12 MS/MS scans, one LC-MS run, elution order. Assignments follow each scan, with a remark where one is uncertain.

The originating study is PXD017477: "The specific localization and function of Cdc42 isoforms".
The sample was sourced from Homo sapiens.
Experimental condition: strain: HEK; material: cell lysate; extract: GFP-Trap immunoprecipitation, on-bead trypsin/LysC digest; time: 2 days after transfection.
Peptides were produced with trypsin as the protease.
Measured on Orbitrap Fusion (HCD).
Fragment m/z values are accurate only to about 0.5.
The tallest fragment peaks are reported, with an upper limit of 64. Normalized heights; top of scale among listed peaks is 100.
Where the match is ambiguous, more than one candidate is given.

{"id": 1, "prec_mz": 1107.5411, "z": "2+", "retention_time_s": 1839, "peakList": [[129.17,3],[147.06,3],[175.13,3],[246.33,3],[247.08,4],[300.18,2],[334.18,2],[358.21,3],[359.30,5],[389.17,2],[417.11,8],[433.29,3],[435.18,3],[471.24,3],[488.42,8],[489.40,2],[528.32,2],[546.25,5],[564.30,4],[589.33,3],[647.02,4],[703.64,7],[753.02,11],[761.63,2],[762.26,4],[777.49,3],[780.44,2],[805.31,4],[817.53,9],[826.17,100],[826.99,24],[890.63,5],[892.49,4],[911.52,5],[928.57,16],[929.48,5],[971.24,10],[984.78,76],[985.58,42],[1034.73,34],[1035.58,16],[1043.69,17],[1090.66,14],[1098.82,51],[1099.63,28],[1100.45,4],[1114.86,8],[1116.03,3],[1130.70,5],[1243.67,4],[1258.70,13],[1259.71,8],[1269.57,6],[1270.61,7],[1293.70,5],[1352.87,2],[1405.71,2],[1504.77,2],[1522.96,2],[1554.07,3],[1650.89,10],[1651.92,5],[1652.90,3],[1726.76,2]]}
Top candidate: MDSTEPPYSQK[Methyl]RYEEIVK
Assignment confidence: tentative
Next best: MDSTEPPYSQKR[Methyl]YEEIVK (tentative)
Fragment annotation (first sequence):
  147.06 y1
  246.33 y2
  359.30 y3
  488.42 y4
  780.44 y6
  1293.70 y10
  777.49 y12++
  1650.89 y13
  826.17 y13++
  890.63 y14++
  984.78 y16++
  247.08 b2
  334.18 b3
  435.18 b4
  564.30 b5
  1726.76 b14
  928.57 b15++
  1034.73 b17++
  129.17 y1-H2O
  471.24 y4-NH3
  762.26 y6-H2O
  417.11 b4-H2O
  546.25 b5-H2O
  1098.82 prec-H2O++
  489.40 y4 isotope
  1651.92 y13 isotope

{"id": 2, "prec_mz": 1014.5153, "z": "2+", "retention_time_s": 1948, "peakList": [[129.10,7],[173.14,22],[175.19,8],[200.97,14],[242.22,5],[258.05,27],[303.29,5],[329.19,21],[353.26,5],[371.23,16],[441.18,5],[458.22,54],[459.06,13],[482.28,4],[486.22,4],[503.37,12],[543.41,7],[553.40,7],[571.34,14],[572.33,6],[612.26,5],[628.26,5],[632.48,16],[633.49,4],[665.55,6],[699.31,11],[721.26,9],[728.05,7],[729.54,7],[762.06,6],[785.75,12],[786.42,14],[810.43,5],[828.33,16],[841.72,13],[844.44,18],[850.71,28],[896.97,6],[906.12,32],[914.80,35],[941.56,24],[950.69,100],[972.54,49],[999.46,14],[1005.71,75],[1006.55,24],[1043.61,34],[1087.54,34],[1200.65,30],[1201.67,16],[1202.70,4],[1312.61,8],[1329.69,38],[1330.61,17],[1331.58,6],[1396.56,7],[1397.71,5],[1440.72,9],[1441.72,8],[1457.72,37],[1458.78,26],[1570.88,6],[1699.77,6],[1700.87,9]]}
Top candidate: SIQEIQELDKDD[Dehydrated]ESLRK
Assignment confidence: leaning
Next best: SIQEIQELDKD[Dehydrated]DESLRK (doubtful)
Fragment annotation (first sequence):
  303.29 y2
  503.37 y4
  632.48 y5
  844.44 y7
  972.54 y8
  1087.54 y9
  1200.65 y10
  1329.69 y11
  665.55 y11++
  1457.72 y12
  1570.88 y13
  1699.77 y14
  850.71 y14++
  914.80 y15++
  200.97 b2
  329.19 b3
  458.22 b4
  571.34 b5
  699.31 b6
  828.33 b7
  941.56 b8
  1396.56 b12
  129.10 y1-H2O
  1312.61 y11-NH3
  1440.72 y12-NH3
  441.18 b4-NH3
  553.40 b5-H2O
  810.43 b7-H2O
  173.14 a2
  543.41 a5
  1005.71 prec-H2O++
  459.06 b4 isotope
  572.33 b5 isotope
  633.49 y5 isotope
  1201.67 y10 isotope
  1330.61 y11 isotope
  1397.71 b12 isotope
  1441.72 y12-NH3 isotope
  1458.78 y12 isotope

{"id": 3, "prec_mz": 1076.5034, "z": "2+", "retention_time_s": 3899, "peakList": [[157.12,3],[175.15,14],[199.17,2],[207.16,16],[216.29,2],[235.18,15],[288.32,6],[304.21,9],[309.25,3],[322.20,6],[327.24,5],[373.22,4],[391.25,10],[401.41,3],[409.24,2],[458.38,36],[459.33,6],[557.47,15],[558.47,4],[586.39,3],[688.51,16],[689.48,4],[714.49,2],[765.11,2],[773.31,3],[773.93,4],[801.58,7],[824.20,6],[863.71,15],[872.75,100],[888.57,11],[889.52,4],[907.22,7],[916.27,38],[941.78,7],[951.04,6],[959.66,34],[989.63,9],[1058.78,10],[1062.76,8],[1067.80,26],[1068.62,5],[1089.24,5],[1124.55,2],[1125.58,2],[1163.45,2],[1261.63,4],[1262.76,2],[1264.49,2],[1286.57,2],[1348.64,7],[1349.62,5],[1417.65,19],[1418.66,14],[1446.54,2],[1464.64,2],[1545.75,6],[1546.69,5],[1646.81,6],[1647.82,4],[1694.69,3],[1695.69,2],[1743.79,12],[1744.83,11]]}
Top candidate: SFSSPTQCSH[+15.9949]CT[-18.0106]SLMVGLIR
Assignment confidence: tentative
Fragment annotation:
  175.15 y1
  288.32 y2
  401.41 y3
  458.38 y4
  557.47 y5
  688.51 y6
  801.58 y7
  888.57 y8
  1417.65 y13
  1545.75 y14
  1646.81 y15
  824.20 y15++
  1743.79 y16
  872.75 y16++
  916.27 y17++
  959.66 y18++
  235.18 b2
  322.20 b3
  409.24 b4
  1264.49 b12
  1464.64 b14
  1694.69 b16
  989.63 b19++
  157.12 y1-H2O
  863.71 y16-H2O++
  304.21 b3-H2O
  391.25 b4-H2O
  1163.45 b11-H2O
  207.16 a2
  1067.80 prec-H2O++
  459.33 y4 isotope
  558.47 y5 isotope
  689.48 y6 isotope
  889.52 y8 isotope
  1418.66 y13 isotope
  1546.69 y14 isotope
  1647.82 y15 isotope
  1695.69 b16 isotope
  1744.83 y16 isotope

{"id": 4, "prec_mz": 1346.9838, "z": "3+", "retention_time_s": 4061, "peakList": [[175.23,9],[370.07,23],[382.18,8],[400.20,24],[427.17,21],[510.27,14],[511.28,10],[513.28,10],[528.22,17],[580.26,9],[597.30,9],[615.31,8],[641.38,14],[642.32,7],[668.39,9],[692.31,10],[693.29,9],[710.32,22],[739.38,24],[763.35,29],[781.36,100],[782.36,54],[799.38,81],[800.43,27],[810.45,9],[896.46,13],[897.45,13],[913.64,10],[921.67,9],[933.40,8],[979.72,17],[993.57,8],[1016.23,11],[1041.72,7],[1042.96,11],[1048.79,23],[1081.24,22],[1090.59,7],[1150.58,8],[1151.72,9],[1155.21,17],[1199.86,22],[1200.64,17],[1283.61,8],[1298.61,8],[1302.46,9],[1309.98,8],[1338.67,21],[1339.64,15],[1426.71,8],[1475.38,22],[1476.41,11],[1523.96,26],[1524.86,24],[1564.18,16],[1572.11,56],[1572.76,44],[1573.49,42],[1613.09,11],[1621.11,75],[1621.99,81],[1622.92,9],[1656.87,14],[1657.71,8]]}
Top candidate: TGPSGQSLAPPPPPYRQPPGVPNGPSS[Phospho]PTNESAPELPQR
Assignment confidence: leaning
Next best: TGPSGQSLAPPPPPYRQPPGVPNGPS[Phospho]SPTNESAPELPQR (doubtful); TGPSGQSLAPPPPPY[Phospho]RQPPGVPNGPSSPTNESAPELPQR (doubtful)
Fragment annotation (first sequence):
  175.23 y1
  513.28 y4
  739.38 y6
  810.45 y7
  897.45 y8
  1338.67 y12
  1426.71 y26++
  1475.38 y27++
  1523.96 y28++
  1621.11 y30++
  528.22 b6
  615.31 b7
  799.38 b9
  896.46 b10
  993.57 b11
  1090.59 b12
  1041.72 b21++
  510.27 b6-H2O
  597.30 b7-H2O
  710.32 b8-H2O
  781.36 b9-H2O
  1302.46 b27-H3PO4++
  382.18 b5-H2O or y3-H2O
  400.20 y3 or b5
  1081.24 b22-H2O++ or y30+++
  1572.11 y29++ or b31++
  782.36 b9-H2O isotope
  800.43 b9 isotope
  1339.64 y12 isotope

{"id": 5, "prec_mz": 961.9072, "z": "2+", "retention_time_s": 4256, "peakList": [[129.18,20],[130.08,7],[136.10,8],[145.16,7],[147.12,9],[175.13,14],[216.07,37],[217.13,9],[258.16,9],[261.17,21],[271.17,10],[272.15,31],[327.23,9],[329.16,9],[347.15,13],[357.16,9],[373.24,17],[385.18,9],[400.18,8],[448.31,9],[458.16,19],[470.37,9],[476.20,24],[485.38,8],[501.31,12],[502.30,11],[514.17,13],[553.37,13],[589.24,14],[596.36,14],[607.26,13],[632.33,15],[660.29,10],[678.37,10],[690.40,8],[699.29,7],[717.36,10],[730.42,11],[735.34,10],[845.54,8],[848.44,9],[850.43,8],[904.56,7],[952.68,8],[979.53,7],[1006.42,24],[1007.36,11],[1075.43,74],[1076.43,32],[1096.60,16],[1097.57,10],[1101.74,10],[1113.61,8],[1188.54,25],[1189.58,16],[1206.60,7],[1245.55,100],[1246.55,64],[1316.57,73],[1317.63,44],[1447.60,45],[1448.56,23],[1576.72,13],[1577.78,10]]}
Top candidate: unidentified

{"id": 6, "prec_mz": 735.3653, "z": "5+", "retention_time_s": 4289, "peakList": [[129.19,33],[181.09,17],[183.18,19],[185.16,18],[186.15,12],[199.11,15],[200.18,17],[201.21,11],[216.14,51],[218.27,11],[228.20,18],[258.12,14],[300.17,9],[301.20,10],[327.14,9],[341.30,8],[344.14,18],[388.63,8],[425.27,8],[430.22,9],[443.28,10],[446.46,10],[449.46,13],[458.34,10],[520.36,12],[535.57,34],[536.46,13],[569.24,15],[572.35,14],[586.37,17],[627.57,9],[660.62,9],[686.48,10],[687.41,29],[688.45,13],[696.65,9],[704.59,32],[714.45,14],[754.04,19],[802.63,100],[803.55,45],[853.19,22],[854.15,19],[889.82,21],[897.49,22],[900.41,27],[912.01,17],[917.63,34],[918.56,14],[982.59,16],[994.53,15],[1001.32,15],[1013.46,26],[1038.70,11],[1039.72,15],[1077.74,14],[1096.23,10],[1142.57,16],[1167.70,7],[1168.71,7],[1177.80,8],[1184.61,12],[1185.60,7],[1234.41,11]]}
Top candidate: SQQVIVQGVHELYDLEETPVSWKDDTERTNR via the M+1 peak
Assignment confidence: confident
Fragment annotation:
  446.46 y7++
  704.59 y11++
  754.04 y12++
  802.63 y13++
  853.19 y14++
  917.63 y15++
  1038.70 y17++
  1096.23 y18++
  1177.80 y19++
  1234.41 y20++
  1039.72 y26+++
  216.14 b2
  344.14 b3
  443.28 b4
  1168.71 y19-H2O++
  199.11 b2-NH3
  327.14 b3-NH3
  425.27 b4-H2O
  1167.70 b21-H2O++

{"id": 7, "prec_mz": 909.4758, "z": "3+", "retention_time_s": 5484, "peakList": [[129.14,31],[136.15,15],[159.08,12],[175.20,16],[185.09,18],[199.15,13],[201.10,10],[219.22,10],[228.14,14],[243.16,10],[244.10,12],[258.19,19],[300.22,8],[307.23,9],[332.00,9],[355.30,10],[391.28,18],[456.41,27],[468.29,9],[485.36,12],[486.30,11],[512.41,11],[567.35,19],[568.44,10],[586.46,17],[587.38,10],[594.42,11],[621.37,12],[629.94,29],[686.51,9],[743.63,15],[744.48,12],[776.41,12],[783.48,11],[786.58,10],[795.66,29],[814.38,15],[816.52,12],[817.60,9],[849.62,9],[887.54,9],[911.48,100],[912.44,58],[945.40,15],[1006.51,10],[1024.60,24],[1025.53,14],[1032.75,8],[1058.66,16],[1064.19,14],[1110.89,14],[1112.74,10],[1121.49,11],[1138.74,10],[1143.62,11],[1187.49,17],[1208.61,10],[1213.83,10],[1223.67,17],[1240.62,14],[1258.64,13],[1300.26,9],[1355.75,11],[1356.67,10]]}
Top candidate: KDGNASGTTLLEALDCILPPTRPTDK
Assignment confidence: fairly confident
Fragment annotation:
  814.38 y7
  911.48 y8
  456.41 y8++
  1024.60 y9
  1240.62 y11
  1355.75 y12
  1213.83 y23++
  945.40 b10
  1187.49 b12
  594.42 b12++
  1258.64 b13
  629.94 b13++
  686.51 b14++
  795.66 b16++
  129.14 y1-H2O
  1006.51 y9-H2O
  244.10 b2 or y2-H2O
  912.44 y8 isotope
  1025.53 y9 isotope
  1356.67 y12 isotope

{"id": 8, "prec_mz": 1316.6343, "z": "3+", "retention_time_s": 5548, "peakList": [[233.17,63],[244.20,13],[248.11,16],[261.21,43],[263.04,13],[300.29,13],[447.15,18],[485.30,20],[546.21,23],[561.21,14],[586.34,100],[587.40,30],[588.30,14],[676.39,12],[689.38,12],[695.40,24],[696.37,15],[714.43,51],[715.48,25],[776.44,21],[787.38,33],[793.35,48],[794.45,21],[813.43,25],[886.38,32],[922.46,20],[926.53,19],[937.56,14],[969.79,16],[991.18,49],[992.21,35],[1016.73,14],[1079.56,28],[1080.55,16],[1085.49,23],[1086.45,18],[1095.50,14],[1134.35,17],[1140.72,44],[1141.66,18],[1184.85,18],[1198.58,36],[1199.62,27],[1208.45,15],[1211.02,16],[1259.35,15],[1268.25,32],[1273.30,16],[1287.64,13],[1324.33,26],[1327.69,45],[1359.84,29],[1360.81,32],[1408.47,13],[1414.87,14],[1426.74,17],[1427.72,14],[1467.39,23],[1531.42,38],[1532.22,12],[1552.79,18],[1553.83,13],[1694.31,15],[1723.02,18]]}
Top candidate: FIADGGPEVETIALQNNRENQAFSFLYEPNSQGYK via the M+1 peak
Assignment confidence: doubtful
Next best: FIADGGPEVETIALQNNREN[Deamidated]QAFSFLYEPNSQGYK (doubtful); FIADGGPEVETIALQNN[Deamidated]RENQAFSFLYEPNSQGYK (doubtful); FIADGGPEVETIALQNNRENQ[Deamidated]AFSFLYEPNSQGYK (doubtful)
Fragment annotation (first sequence):
  248.11 y4++
  696.37 y6
  793.35 y7
  922.46 y8
  1085.49 y9
  1198.58 y10
  1324.33 y22++
  1359.84 y23++
  1531.42 y26++
  1694.31 y29++
  261.21 b2
  447.15 b4
  561.21 b6
  787.38 b8
  886.38 b9
  1184.85 b22++
  776.44 y7-NH3
  233.17 a2
  794.45 y7 isotope
  1086.45 y9 isotope
  1199.62 y10 isotope

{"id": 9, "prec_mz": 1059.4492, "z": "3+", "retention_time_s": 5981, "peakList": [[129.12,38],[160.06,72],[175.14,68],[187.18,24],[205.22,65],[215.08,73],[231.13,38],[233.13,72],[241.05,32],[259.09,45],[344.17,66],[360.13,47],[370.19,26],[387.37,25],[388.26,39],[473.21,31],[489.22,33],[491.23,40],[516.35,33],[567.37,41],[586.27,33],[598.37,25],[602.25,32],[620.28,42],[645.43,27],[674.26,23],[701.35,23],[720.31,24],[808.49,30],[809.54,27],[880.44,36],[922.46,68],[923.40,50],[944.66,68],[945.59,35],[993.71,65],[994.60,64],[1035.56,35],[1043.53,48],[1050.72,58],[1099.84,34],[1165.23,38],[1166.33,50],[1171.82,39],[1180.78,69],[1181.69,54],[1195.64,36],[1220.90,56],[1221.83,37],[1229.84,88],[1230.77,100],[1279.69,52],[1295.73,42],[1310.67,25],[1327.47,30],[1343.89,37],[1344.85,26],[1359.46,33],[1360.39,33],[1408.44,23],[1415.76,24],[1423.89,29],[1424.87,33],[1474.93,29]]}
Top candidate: MTEEEVEMLVAGHEDS[+79.9663]NGCINYEELVR
Assignment confidence: leaning
Fragment annotation:
  175.14 y1
  387.37 y3
  516.35 y4
  645.43 y5
  808.49 y6
  922.46 y7
  1035.56 y8
  1195.64 y10
  598.37 y10++
  993.71 y17++
  1099.84 y19++
  1165.23 y20++
  1229.84 y21++
  1343.89 y23++
  1408.44 y24++
  233.13 b2
  491.23 b4
  620.28 b5
  370.19 y3-NH3
  1423.89 y25-H3PO4++
  701.35 b6-H2O
  205.22 a2
  720.31 b13-H2O++ or b13-NH3++
  923.40 y7 isotope

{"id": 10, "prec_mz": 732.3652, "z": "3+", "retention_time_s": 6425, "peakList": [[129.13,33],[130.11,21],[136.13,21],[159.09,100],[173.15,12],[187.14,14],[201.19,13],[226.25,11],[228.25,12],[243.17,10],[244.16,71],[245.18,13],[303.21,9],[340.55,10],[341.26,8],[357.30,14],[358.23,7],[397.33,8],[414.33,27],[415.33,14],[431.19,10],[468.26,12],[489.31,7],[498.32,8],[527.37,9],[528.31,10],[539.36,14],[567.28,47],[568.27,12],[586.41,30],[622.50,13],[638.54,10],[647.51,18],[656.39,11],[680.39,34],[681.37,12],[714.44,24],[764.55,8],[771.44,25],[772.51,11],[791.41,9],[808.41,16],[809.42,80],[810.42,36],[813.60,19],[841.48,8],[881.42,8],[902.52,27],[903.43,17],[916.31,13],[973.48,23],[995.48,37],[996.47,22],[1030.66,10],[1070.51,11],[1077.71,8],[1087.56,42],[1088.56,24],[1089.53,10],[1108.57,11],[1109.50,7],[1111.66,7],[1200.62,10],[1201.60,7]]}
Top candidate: HTDNVIQ[Deamidated]WLNAMDEIGLPK
Assignment confidence: fairly confident
Next best: HTDN[Deamidated]VIQWLNAMDEIGLPK (doubtful)
Fragment annotation (first sequence):
  244.16 y2
  357.30 y3
  414.33 y4
  527.37 y5
  656.39 y6
  771.44 y7
  902.52 y8
  973.48 y9
  1087.56 y10
  1200.62 y11
  468.26 b4
  567.28 b5
  680.39 b6
  809.42 b7
  995.48 b8
  498.32 b8++
  1108.57 b9
  647.51 b11++
  129.13 y1-H2O
  397.33 y4-NH3
  1070.51 y10-NH3
  791.41 b7-H2O
  489.31 b8-H2O++
  159.09 Imm-W
  568.27 b5 isotope
  681.37 b6 isotope
  772.51 y7 isotope
  810.42 b7 isotope
  903.43 y8 isotope
  996.47 b8 isotope
  1088.56 y10 isotope
  1109.50 b9 isotope
  1201.60 y11 isotope

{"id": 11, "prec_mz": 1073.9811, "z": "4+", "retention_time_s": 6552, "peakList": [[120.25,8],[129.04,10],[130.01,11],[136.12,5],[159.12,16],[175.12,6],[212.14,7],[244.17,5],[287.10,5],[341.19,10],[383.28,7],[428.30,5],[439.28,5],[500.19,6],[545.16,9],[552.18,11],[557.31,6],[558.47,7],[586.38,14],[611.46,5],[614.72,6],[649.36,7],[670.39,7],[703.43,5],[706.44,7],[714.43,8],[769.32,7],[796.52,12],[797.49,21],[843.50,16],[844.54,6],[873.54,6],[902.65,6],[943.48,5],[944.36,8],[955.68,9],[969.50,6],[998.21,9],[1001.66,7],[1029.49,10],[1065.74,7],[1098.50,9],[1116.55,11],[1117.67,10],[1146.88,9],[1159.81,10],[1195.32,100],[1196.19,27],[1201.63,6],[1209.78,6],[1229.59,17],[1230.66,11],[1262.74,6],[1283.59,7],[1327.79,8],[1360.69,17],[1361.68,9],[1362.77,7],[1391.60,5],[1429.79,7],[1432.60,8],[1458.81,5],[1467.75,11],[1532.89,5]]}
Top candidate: RVETNQDWSLM[+15.9949]CPNE[-18.0106]CPGLDEVWGEEFEKLYASYEK
Assignment confidence: doubtful
Next best: RVETNQDWSLM[+15.9949]CPNECPGLD[-18.0106]EVWGEEFEKLYASYEK (doubtful)
Fragment annotation (first sequence):
  439.28 y3
  873.54 y7
  1146.88 y19++
  1195.32 y20++
  1532.89 y26++
  843.50 b7
  1029.49 b8
  1116.55 b9
  1229.59 b10
  130.01 y1-NH3
  1098.50 b9-H2O
  1201.63 a10
  120.25 Imm-F
  136.12 Imm-Y
  159.12 Imm-W
  844.54 b7 isotope
  1117.67 b9 isotope
  1230.66 b10 isotope

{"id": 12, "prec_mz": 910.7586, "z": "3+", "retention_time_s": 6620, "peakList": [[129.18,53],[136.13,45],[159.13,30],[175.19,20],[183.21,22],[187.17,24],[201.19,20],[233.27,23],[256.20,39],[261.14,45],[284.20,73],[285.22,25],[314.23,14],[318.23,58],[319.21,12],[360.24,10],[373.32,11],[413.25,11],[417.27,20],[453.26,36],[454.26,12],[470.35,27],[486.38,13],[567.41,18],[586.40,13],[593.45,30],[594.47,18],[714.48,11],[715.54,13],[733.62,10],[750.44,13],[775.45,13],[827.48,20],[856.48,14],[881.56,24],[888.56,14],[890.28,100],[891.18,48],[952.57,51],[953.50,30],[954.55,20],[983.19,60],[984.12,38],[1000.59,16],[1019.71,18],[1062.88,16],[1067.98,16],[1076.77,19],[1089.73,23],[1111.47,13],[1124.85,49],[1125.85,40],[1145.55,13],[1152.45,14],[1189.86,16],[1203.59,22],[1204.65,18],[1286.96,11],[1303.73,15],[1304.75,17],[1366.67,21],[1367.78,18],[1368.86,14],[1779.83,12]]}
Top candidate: MEGYPWWPCLVYNHPFDGTFIR via the M+2 peak
Assignment confidence: fairly confident
Fragment annotation:
  175.19 y1
  593.45 y5
  952.57 y8
  1089.73 y9
  1203.59 y10
  1366.67 y11
  733.62 y12++
  890.28 y15++
  983.19 y16++
  1124.85 y18++
  750.44 y18+++
  261.14 b2
  318.23 b3
  417.27 y3-H2O
  233.27 a2
  453.26 a4
  136.13 Imm-Y
  159.13 Imm-W
  953.50 y8 isotope
  1204.65 y10 isotope
  1367.78 y11 isotope